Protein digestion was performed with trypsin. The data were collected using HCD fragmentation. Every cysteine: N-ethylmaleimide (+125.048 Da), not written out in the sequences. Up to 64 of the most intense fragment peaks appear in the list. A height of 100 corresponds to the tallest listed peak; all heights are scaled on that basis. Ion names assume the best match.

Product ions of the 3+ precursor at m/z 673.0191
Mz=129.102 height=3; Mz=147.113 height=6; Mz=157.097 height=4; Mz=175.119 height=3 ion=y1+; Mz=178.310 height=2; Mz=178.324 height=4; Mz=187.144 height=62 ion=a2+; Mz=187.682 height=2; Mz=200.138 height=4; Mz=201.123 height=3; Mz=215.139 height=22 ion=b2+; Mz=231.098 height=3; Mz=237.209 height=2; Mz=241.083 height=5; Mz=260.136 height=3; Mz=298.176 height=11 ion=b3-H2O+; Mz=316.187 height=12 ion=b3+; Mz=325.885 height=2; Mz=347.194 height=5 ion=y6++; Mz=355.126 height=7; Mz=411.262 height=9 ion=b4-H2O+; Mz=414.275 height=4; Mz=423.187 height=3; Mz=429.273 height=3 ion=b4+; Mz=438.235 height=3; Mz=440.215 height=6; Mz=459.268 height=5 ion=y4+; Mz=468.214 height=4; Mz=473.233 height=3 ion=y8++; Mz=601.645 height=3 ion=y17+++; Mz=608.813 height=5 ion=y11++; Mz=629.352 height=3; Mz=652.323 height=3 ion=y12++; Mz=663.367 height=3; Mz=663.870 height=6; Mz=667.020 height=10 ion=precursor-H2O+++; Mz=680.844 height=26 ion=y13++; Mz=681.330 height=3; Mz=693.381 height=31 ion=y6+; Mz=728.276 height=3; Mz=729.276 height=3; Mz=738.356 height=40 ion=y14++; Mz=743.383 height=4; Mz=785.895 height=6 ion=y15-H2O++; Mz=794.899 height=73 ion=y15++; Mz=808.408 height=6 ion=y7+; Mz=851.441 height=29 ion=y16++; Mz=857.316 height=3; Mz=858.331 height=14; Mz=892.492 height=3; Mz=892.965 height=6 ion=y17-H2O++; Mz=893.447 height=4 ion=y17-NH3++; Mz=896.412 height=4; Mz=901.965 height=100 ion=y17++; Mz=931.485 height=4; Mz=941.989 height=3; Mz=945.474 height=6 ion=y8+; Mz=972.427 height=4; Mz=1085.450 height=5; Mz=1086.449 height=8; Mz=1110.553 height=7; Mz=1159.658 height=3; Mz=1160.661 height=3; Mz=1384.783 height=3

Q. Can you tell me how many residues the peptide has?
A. The peptide has 19 residues.

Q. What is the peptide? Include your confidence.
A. TITIIDGSGTLHDPHGINR
Estimated probability: 99%